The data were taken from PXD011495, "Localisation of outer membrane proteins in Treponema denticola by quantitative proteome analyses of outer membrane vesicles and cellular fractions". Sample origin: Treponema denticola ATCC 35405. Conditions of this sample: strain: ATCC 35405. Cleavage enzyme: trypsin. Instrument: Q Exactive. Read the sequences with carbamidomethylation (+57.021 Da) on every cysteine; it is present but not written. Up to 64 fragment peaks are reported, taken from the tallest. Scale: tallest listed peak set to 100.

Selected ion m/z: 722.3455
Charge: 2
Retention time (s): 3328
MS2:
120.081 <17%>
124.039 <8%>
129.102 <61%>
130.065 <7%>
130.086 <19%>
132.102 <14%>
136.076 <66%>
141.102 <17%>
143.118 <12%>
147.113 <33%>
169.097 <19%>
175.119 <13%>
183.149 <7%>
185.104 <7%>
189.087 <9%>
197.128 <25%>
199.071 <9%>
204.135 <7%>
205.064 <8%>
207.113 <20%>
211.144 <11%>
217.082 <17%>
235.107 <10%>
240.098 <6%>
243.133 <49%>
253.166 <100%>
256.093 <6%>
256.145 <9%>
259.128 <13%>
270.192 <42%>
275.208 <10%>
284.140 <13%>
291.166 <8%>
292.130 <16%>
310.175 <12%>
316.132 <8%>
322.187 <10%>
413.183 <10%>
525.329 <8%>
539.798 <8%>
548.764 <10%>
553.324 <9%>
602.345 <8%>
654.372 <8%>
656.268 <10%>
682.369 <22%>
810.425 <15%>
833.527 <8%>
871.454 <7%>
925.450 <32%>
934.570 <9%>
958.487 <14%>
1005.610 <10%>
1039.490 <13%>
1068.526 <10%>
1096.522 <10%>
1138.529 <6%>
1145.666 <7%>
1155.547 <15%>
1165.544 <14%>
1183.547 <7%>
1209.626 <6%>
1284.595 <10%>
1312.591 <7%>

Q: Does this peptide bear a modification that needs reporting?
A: No, none to report.

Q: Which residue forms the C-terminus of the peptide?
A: L/I = leucine or isoleucine.

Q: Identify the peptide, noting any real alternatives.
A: IRPWEQDNGSEL, 0.99

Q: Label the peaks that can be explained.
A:
132.102 y1
243.133 y2-H2O
253.166 b2-NH3
270.192 b2
413.183 internal PWE
525.329 a4
548.764 b9++
553.324 b4
654.372 a5
656.268 internal PWEQD
682.369 b5
810.425 b6
925.450 b7
1039.490 b8
1068.526 a9
1096.522 b9
1155.547 a10
1165.544 b10-H2O
1183.547 b10
1284.595 a11
1312.591 b11

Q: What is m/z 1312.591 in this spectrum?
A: You are looking at b11 at m/z 1312.591, which corresponds to the first 11 residues (IRPWEQDNGSE), charge 1+.

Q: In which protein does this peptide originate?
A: Segregation and condensation protein A (scpA, Q73PC6), residues 247 to 258.

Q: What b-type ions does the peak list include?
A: b2, b4, b5, b6, b7, b8, b9, b10 and b11.